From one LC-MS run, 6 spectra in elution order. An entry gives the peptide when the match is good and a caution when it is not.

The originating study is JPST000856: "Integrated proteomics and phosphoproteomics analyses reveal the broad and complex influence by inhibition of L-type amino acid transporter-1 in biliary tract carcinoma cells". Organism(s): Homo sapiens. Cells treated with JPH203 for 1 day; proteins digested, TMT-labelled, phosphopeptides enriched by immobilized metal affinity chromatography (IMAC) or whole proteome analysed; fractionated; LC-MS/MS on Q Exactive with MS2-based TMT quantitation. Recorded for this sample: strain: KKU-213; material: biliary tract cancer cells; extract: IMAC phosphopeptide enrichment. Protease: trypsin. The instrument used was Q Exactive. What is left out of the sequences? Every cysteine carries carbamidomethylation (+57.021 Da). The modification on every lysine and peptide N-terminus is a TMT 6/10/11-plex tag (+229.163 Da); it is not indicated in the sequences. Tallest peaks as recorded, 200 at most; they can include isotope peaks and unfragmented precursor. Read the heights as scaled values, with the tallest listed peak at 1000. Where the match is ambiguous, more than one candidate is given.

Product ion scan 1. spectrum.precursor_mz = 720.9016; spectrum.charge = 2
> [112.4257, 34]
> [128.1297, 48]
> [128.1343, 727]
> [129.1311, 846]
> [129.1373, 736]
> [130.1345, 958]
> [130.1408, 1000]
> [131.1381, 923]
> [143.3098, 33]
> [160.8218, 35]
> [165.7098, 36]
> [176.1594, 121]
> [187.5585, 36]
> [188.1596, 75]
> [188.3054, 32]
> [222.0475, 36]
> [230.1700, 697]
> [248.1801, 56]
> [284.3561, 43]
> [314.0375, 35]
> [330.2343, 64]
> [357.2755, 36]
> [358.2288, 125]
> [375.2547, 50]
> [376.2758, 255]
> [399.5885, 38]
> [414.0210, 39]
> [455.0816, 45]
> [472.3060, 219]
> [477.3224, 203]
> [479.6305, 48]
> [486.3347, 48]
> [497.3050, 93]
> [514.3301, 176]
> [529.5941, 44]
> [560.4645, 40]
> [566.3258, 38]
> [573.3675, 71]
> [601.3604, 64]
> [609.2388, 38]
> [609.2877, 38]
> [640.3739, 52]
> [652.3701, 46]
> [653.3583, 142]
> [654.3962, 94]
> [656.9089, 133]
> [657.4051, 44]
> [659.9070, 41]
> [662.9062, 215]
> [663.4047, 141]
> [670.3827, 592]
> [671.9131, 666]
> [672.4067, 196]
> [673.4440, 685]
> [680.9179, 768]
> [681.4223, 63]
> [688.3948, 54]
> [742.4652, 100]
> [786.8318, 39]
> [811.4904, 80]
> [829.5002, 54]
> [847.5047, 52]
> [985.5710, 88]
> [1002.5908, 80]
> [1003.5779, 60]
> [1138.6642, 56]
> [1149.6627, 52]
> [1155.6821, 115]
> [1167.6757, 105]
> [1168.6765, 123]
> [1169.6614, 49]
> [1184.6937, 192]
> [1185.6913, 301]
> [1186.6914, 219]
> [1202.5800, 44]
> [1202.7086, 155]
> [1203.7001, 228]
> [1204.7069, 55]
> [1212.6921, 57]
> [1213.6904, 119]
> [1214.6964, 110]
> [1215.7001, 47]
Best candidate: QRSS(ph)PVTK
Estimated confidence: almost certain
Other possibilities: n/a
Identified fragments:
376.2758 → y1
477.3224 → y2
673.4440 → y4
358.2288 → b1
514.3301 → b2
601.3604 → b3
742.4652 → y5-H3PO4
829.5002 → y6-H3PO4
497.3050 → b2-NH3
670.3827 → b4-H3PO4
330.2343 → a1
486.3347 → a2
573.3675 → a3
671.9131 → prec-H3PO4++
230.1700 → cleaved tag
128.1297 → reporter
128.1343 → reporter
129.1311 → reporter
129.1373 → reporter
130.1345 → reporter
130.1408 → reporter
131.1381 → reporter

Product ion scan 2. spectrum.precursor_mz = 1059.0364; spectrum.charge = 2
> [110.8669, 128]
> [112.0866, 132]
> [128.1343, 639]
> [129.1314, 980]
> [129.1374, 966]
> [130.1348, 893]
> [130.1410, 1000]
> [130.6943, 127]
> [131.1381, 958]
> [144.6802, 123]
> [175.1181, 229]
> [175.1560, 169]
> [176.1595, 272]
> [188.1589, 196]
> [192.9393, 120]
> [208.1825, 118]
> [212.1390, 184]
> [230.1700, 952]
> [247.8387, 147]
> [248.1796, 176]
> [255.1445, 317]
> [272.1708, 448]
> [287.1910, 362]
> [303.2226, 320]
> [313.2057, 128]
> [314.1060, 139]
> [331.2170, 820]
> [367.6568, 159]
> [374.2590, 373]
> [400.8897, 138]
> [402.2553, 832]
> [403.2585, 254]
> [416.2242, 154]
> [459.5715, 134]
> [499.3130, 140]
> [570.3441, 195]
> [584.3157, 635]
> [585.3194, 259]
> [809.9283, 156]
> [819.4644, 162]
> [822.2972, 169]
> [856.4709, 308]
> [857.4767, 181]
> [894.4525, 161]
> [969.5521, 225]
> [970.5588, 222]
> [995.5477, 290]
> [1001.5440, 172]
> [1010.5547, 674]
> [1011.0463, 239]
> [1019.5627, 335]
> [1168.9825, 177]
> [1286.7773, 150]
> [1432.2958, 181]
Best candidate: TAPATGQLPGRSS(ph)PAGSPR
Estimated confidence: highly likely
Other possibilities: TAPATGQLPGRS(ph)SPAGSPR [less likely]
Identified fragments for the first candidate:
175.1181 → y1
272.1708 → y2
416.2242 → y4
584.3157 → y6
331.2170 → b1
402.2553 → b2
499.3130 → b3
570.3441 → b4
856.4709 → b7
969.5521 → b8
255.1445 → y2-NH3
303.2226 → a1
374.2590 → a2
112.0866 → imm(R-NH3)
230.1700 → cleaved tag
128.1343 → reporter
129.1314 → reporter
129.1374 → reporter
130.1348 → reporter
130.1410 → reporter
131.1381 → reporter
403.2585 → b2 isotope
585.3194 → y6 isotope
857.4767 → b7 isotope
970.5588 → b8 isotope

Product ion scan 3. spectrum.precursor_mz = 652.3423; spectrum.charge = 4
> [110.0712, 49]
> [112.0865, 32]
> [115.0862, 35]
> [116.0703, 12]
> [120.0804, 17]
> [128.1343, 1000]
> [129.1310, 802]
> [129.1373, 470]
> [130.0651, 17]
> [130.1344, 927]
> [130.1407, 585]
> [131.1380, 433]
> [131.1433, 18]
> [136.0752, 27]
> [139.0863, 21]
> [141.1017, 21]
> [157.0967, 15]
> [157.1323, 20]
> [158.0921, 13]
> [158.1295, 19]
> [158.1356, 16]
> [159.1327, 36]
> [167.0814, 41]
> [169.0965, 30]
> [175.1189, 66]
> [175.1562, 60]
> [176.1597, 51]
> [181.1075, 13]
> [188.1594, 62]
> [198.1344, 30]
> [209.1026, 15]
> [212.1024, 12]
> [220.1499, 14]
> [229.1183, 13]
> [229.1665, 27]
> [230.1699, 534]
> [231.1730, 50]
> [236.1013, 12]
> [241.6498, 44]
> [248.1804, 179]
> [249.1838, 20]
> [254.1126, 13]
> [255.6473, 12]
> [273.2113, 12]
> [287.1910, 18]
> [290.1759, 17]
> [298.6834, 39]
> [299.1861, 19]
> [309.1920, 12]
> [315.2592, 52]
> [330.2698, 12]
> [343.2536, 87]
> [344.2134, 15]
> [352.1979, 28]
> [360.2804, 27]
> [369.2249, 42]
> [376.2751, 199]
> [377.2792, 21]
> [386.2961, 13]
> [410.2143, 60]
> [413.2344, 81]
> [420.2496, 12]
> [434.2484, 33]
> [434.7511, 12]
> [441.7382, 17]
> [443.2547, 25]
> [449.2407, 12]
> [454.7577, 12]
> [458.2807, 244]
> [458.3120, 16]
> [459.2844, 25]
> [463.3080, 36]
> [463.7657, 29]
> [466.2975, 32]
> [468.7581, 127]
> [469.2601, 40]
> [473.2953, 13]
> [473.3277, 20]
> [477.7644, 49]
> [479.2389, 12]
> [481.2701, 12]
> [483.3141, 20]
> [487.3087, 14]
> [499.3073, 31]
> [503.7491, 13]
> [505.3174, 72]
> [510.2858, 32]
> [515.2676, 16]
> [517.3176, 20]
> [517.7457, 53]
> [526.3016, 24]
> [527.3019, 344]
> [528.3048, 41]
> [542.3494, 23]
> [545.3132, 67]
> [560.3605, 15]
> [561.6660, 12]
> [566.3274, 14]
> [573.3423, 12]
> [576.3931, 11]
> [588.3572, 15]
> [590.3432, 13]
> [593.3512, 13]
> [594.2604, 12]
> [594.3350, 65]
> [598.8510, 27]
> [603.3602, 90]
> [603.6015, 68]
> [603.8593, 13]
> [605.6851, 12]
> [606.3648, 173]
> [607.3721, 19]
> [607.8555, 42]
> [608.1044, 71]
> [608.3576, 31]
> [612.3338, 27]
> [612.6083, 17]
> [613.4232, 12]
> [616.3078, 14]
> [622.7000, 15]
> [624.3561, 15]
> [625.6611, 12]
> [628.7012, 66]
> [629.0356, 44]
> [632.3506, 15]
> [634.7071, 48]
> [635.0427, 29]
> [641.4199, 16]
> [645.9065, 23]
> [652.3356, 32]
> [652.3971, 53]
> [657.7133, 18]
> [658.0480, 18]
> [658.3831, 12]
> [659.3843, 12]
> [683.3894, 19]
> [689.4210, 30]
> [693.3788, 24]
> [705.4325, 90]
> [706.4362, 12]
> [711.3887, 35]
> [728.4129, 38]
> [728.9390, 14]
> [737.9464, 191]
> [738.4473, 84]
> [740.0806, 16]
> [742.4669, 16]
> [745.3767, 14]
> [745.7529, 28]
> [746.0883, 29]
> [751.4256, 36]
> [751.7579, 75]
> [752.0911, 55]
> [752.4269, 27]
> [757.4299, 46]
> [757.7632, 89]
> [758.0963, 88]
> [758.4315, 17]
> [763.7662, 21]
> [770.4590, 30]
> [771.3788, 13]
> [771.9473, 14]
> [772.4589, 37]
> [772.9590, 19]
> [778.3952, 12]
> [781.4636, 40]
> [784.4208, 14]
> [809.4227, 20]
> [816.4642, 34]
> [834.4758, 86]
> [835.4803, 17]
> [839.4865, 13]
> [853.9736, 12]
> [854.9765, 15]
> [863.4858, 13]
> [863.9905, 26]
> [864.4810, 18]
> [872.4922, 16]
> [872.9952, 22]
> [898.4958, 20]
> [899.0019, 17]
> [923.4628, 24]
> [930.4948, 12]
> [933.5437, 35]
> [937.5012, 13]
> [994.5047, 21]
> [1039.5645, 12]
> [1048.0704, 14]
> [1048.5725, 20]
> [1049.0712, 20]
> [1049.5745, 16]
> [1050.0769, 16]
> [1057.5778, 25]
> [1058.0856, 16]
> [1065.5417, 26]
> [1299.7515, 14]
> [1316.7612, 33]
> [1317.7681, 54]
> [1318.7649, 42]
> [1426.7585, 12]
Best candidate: LDSPS(ph)RS(ph)PSKVEVTEK
Estimated confidence: more likely than not
Other possibilities: LDS(ph)PSRS(ph)PSKVEVTEK [less likely]
Identified fragments for the first candidate:
376.2751 → y1
505.3174 → y2
606.3648 → y3
705.4325 → y4
834.4758 → y5
933.5437 → y6
645.9065 → y7++
689.4210 → y8++
737.9464 → y9++
343.2536 → b1
458.2807 → b2
545.3132 → b3
487.3087 → y2-H2O
588.3572 → y3-H2O
344.2134 → y4-H2O++
816.4642 → y5-H2O
728.9390 → y9-H2O++
772.4589 → y10-H3PO4++
527.3019 → b3-H2O
624.3561 → b4-H2O
711.3887 → b5-H3PO4
434.2484 → b6-H3PO4++
517.7457 → b7-H3PO4++
315.2592 → a1
517.3176 → a3
542.3494 → internal PSK
641.4199 → internal PSKV
770.4590 → internal PSKVE
112.0865 → imm(R-NH3)
230.1699 → cleaved tag
128.1343 → reporter
129.1310 → reporter
129.1373 → reporter
130.1344 → reporter
130.1407 → reporter
131.1380 → reporter
131.1433 → reporter
231.1730 → cleaved tag isotope
377.2792 → y1 isotope
434.7511 → b6-H3PO4++ isotope
459.2844 → b2 isotope
528.3048 → b3-H2O isotope
607.3721 → y3 isotope
706.4362 → y4 isotope
738.4473 → y9++ isotope
772.9590 → y10-H3PO4++ isotope
835.4803 → y5 isotope

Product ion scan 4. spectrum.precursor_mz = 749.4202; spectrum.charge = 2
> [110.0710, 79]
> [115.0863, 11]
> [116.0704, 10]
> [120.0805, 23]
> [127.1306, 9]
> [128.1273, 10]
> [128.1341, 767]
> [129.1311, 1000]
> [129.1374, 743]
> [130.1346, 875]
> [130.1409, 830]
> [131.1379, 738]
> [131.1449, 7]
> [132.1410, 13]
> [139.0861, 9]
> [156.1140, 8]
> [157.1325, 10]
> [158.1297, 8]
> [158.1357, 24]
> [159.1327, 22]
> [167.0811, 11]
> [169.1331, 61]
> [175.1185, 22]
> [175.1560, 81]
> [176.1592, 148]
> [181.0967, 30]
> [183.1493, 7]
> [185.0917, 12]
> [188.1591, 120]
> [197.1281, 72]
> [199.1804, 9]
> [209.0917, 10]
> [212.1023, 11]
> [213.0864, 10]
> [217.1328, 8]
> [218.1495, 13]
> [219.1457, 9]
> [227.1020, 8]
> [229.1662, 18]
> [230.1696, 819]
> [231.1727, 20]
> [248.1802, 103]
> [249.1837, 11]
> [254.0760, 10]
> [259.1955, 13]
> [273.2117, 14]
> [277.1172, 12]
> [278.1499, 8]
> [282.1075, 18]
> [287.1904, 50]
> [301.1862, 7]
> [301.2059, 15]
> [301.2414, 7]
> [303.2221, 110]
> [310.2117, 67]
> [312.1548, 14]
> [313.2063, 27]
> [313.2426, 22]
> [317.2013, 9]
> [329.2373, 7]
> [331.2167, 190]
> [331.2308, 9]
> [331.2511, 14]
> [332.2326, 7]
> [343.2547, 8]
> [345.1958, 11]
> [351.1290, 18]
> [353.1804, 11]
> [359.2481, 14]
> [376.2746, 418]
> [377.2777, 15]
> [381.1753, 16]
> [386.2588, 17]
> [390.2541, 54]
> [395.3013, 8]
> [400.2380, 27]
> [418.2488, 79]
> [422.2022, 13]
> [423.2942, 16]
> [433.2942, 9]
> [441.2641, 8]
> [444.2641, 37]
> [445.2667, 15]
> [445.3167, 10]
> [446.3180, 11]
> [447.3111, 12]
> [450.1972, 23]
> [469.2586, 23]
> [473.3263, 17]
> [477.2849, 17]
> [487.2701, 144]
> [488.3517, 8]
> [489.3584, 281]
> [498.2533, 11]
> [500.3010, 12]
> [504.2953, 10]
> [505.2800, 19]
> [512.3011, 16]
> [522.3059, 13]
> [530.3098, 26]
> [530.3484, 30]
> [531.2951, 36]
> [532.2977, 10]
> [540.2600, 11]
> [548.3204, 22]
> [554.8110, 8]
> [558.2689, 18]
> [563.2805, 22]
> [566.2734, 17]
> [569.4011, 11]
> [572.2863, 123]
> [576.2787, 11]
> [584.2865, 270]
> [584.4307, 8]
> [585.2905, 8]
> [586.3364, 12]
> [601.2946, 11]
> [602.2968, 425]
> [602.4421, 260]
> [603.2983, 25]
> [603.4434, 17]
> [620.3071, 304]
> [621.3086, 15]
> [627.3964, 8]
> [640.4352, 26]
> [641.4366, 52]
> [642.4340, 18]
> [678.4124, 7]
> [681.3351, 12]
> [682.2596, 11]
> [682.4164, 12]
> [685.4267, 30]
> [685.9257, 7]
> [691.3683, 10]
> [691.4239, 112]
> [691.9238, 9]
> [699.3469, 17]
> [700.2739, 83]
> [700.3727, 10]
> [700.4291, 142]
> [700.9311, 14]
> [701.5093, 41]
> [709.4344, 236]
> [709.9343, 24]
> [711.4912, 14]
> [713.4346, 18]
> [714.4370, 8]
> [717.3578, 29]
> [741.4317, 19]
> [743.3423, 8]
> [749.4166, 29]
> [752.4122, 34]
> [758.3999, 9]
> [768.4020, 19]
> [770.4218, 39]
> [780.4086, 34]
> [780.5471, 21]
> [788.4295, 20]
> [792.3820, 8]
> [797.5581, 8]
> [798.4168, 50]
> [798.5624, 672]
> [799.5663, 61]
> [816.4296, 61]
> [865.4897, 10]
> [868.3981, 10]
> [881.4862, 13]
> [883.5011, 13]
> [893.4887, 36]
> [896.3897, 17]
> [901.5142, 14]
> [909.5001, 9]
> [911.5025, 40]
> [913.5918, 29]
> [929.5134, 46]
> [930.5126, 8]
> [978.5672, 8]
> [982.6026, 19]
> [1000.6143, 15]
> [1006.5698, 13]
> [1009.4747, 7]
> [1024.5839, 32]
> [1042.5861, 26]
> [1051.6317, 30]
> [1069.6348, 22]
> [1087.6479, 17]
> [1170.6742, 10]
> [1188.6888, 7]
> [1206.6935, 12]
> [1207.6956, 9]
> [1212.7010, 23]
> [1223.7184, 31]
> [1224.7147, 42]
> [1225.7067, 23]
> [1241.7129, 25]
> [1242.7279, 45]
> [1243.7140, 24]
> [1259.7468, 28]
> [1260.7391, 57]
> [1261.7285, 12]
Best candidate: TSS(ph)DPVLLK
Estimated confidence: highly likely
Other possibilities: TS(ph)SDPVLLK [less likely]
Identified fragments for the first candidate:
376.2746 → y1
489.3584 → y2
602.4421 → y3
701.5093 → y4
798.5624 → y5
913.5918 → y6
331.2167 → b1
418.2488 → b2
700.2739 → b4
896.3897 → b6
1009.4747 → b7
359.2481 → y1-NH3
584.4307 → y3-H2O
982.6026 → y7-H3PO4
1069.6348 → y8-H3PO4
400.2380 → b2-H2O
487.2701 → b3-H3PO4
602.2968 → b4-H3PO4
682.2596 → b4-H2O
699.3469 → b5-H3PO4
798.4168 → b6-H3PO4
911.5025 → b7-H3PO4
1024.5839 → b8-H3PO4
303.2221 → a1
390.2541 → a2
868.3981 → a6
700.4291 → prec-H3PO4++
749.4166 → prec++
169.1331 → internal PV-CO
185.0917 → internal DP-CO
197.1281 → internal PV
213.0864 → internal DP
310.2117 → internal PVL
312.1548 → internal DPV
423.2942 → internal PVLL
230.1696 → cleaved tag
127.1306 → reporter
128.1273 → reporter
128.1341 → reporter
129.1311 → reporter
129.1374 → reporter
130.1346 → reporter
130.1409 → reporter
131.1379 → reporter
131.1449 → reporter
132.1410 → reporter isotope
231.1727 → cleaved tag isotope
377.2777 → y1 isotope
603.2983 → b4-H3PO4 isotope
603.4434 → y3 isotope
700.9311 → prec-H3PO4++ isotope
799.5663 → y5 isotope

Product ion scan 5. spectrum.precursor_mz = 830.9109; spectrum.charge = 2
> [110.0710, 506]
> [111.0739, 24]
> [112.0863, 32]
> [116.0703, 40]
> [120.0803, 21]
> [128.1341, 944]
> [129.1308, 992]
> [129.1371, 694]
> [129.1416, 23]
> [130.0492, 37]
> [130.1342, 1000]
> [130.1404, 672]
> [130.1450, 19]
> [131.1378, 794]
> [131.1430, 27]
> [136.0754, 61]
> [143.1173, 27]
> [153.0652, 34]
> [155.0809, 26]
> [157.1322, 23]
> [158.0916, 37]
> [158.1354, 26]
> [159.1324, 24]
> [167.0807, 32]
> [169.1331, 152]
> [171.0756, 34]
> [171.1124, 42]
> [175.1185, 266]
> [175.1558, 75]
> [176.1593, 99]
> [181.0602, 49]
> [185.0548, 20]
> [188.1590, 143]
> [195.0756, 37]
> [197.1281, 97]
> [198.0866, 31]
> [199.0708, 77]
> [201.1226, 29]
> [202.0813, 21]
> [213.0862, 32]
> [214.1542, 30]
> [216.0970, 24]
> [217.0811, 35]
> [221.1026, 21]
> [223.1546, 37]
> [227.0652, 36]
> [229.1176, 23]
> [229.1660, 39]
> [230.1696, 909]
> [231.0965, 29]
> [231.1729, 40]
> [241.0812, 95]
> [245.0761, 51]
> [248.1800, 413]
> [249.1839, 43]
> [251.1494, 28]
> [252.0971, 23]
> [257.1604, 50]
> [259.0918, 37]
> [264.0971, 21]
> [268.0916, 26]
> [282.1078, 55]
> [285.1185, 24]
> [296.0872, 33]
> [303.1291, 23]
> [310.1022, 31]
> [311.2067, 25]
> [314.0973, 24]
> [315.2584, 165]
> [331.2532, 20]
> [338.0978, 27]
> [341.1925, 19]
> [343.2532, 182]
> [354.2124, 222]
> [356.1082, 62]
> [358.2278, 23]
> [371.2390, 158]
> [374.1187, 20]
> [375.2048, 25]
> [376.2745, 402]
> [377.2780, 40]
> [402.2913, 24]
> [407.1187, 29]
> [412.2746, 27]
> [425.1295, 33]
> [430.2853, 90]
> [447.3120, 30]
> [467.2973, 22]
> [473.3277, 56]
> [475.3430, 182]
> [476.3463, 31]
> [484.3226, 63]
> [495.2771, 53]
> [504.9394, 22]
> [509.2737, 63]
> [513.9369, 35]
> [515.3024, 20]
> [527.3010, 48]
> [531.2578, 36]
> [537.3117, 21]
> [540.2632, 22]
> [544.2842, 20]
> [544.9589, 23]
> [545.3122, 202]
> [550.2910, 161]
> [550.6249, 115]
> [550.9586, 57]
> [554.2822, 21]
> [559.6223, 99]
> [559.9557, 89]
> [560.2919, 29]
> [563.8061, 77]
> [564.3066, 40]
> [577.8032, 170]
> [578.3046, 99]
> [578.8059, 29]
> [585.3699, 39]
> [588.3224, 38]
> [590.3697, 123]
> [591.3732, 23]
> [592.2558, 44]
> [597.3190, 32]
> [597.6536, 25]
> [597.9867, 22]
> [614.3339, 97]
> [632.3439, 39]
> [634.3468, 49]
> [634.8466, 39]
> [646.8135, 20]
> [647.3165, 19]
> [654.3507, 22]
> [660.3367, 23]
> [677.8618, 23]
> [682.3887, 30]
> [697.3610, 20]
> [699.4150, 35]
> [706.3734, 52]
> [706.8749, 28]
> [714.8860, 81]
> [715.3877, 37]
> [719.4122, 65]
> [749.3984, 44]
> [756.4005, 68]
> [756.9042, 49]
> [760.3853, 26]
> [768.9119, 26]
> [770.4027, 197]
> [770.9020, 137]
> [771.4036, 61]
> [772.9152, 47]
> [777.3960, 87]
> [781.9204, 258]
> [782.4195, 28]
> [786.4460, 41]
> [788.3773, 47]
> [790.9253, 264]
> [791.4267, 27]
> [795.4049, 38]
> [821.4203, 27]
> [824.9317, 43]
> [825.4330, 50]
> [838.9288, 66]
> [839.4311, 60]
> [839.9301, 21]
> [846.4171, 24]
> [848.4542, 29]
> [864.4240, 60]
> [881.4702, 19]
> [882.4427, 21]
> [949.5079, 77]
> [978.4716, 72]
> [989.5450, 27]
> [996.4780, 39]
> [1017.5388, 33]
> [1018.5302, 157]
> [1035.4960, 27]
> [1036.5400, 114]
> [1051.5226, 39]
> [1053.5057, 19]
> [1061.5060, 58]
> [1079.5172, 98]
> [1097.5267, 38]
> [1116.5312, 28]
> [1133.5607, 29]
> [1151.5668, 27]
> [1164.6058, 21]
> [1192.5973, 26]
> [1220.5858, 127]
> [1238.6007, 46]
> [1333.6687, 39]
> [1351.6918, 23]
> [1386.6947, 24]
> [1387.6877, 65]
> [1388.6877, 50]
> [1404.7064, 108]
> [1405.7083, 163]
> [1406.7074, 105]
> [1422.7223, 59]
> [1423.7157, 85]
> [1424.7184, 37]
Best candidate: LSDS(ph)YSNTLPVR
Estimated confidence: more likely than not
Other possibilities: LSDSYS(ph)NTLPVR [less likely]
Identified fragments for the first candidate:
175.1185 → y1
371.2390 → y3
484.3226 → y4
585.3699 → y5
699.4150 → y6
786.4460 → y7
949.5079 → y8
343.2532 → b1
430.2853 → b2
545.3122 → b3
158.0916 → y1-NH3
257.1604 → y2-NH3
354.2124 → y3-NH3
467.2973 → y4-NH3
682.3887 → y6-NH3
1018.5302 → y9-H3PO4
1133.5607 → y10-H3PO4
1220.5858 → y11-H3PO4
412.2746 → b2-H2O
527.3010 → b3-H2O
614.3339 → b4-H3PO4
777.3960 → b5-H3PO4
864.4240 → b6-H3PO4
978.4716 → b7-H3PO4
1079.5172 → b8-H3PO4
1192.5973 → b9-H3PO4
315.2584 → a1
402.2913 → a2
781.9204 → prec-H3PO4++
285.1185 → internal SNT-H2O
303.1291 → internal SNT
112.0863 → imm(R-NH3)
136.0754 → imm(Y)
230.1696 → cleaved tag
128.1341 → reporter
129.1308 → reporter
129.1371 → reporter
129.1416 → reporter
130.1342 → reporter
130.1404 → reporter
130.1450 → reporter
131.1378 → reporter
131.1430 → reporter
231.1729 → cleaved tag isotope
782.4195 → prec-H3PO4++ isotope

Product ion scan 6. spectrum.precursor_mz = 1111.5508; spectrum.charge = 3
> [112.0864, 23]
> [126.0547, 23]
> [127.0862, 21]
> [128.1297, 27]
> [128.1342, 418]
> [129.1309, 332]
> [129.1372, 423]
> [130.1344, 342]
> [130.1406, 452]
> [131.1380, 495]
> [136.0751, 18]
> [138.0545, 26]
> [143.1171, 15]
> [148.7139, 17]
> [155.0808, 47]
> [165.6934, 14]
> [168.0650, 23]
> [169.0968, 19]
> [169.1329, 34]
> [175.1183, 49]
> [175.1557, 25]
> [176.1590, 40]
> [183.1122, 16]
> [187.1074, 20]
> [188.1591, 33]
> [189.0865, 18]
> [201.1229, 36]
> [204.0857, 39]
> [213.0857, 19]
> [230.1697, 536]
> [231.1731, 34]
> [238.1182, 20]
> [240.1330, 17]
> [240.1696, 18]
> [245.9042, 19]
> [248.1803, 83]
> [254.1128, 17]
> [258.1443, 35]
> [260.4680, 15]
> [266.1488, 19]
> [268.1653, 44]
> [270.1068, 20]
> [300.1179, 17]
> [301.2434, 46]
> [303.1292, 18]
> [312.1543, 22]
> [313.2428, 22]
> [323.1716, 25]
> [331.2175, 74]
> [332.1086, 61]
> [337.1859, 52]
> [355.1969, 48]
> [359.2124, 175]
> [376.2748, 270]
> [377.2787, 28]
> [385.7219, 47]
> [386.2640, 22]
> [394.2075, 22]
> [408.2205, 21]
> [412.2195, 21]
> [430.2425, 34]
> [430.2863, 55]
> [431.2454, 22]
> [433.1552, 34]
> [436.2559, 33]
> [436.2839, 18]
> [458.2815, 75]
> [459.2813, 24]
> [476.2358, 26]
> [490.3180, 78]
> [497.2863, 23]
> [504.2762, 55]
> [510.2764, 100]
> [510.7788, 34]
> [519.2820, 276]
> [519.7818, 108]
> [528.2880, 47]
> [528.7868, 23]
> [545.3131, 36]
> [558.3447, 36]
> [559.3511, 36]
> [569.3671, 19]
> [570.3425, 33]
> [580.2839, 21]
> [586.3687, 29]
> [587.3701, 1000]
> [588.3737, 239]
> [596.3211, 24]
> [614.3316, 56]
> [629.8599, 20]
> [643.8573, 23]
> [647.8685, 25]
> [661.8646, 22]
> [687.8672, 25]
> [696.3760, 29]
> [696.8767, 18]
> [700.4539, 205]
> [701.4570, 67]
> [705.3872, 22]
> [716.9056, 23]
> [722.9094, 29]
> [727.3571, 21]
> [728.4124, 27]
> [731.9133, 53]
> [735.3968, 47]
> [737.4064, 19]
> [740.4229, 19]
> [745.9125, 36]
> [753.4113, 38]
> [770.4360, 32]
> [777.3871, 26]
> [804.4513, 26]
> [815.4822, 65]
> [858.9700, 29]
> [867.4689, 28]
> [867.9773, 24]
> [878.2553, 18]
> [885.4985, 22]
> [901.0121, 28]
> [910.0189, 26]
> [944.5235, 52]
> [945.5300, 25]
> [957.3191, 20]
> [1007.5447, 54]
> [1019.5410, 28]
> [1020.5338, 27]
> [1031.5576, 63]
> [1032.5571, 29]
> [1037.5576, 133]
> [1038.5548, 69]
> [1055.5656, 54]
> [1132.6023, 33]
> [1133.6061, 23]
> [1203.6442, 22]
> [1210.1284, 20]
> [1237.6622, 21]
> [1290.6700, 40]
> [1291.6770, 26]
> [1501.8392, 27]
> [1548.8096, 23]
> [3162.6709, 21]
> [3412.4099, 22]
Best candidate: EVSSRPST(ph)PGLSVVS(ph)GISATSEDIPNK
Estimated confidence: about even
Other possibilities: EVSS(ph)RPSTPGLSVVS(ph)GISATSEDIPNK [less likely]; EVSSRPS(ph)TPGLSVVS(ph)GISATSEDIPNK [less likely]
Identified fragments for the first candidate:
376.2748 → y1
490.3180 → y2
587.3701 → y3
700.4539 → y4
815.4822 → y5
944.5235 → y6
1031.5576 → y7
1132.6023 → y8
1203.6442 → y9
1290.6700 → y10
359.2124 → b1
458.2815 → b2
545.3131 → b3
885.4985 → b6
570.3425 → y3-NH3
614.3316 → b4-H2O
770.4360 → b5-H2O
385.7219 → b5-H2O++
1055.5656 → b8-H3PO4
528.2880 → b8-H3PO4++
661.8646 → b11-H3PO4++
705.3872 → b12-H3PO4++
804.4513 → b14-H3PO4++
331.2175 → a1
430.2863 → a2
127.0862 → internal PG-CO
155.0808 → internal PG
169.0968 → internal VS-H2O
183.1122 → internal LS-H2O
187.1074 → internal VS
189.0865 → internal TS
201.1229 → internal LS
240.1330 → internal GLS-H2O
258.1443 → internal GLS
268.1653 → internal PGL
332.1086 → internal SED
355.1969 → internal PGLS
430.2425 → internal VSSR
433.1552 → internal TSED
112.0864 → imm(R-NH3)
230.1697 → cleaved tag
128.1297 → reporter
128.1342 → reporter
129.1309 → reporter
129.1372 → reporter
130.1344 → reporter
130.1406 → reporter
131.1380 → reporter
231.1731 → cleaved tag isotope
377.2787 → y1 isotope
459.2813 → b2 isotope
528.7868 → b8-H3PO4++ isotope
588.3737 → y3 isotope
701.4570 → y4 isotope
945.5300 → y6 isotope
1032.5571 → y7 isotope
1133.6061 → y8 isotope
1291.6770 → y10 isotope